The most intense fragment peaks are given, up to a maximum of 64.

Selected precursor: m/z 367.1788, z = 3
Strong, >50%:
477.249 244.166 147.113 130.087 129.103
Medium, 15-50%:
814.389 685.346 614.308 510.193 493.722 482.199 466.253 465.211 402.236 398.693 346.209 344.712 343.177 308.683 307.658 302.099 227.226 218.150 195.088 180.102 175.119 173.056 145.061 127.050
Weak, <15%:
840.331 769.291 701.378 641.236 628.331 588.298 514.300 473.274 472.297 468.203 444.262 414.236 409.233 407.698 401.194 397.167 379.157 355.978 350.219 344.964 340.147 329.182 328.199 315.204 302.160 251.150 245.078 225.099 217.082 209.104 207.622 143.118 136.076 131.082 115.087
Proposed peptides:
- LGDEAHMQAK, 99%
Modified residues: none; Molecular formula: C45H74N14O16S; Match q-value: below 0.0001; Protein: tRNA (cytosine(34)-C(5))-methyltransferase (nsun2, A5PMI3); Location: 637-646; Observed mass: 1098.515 Da
Peak labels:
129.103: y1-18
147.113: y1
130.087: y1-17
477.249: y4
614.308: y5
493.722: y9^2
398.693: y7-18^2
307.658: y5^2
685.346: y6
218.150: y2
302.099: int(GDE)
343.177: y6^2
465.211: y8^2
346.209: y3
814.389: y7
468.203: int(AHMQ)
407.698: y7^2
328.199: y3-18
397.167: int(HMQ)
340.147: int(AHM)
329.182: y3-17
143.118: a2

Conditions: The sample was sourced from Danio rerio. The proteins underwent trypsin digestion. The method of fragmentation was HCD.